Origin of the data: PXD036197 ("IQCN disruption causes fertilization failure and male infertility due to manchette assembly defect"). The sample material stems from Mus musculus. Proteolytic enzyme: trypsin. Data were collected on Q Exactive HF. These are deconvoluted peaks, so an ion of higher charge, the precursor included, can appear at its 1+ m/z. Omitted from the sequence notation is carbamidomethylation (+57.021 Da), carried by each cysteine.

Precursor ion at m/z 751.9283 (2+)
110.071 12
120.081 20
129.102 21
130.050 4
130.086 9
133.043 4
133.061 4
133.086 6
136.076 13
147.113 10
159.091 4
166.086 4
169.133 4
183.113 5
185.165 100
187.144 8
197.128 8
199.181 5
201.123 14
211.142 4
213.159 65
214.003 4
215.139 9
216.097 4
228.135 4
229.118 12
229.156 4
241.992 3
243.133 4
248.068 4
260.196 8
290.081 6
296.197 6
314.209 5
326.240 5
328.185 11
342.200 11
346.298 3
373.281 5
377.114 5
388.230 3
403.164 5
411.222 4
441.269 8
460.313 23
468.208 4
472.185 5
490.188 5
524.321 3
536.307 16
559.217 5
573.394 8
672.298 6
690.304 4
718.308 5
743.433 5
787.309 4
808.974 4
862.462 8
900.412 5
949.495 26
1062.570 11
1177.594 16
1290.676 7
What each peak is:
147.113  y1
260.196  y2
373.281  y3
460.313  y4
573.394  y5
862.462  y7
949.495  y8
1062.570  y9
1177.594  y10
1290.676  y11
213.159  b2
326.240  b3
441.269  b4
129.102  y1-18
130.086  y1-17
185.165  a2
183.113  internal-LS-18
201.123  internal-LS
215.139  internal-EI-28
229.118  internal-LD
243.133  internal-EI
248.068  internal-SC
290.081  internal-CE
328.185  internal-VLD
342.200  internal-LDL
377.114  internal-SCE
403.164  internal-CEI
133.043  immonium C(cam)
Proposed peptide: LVLDLSCEISLIK
Estimated confidence: 99%
PTMs: only the fixed ones
Theoretical neutral mass: 1501.8426 Da
Mass error: -0.3 ppm
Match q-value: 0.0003
Precursor neutral mass: 1501.842 Da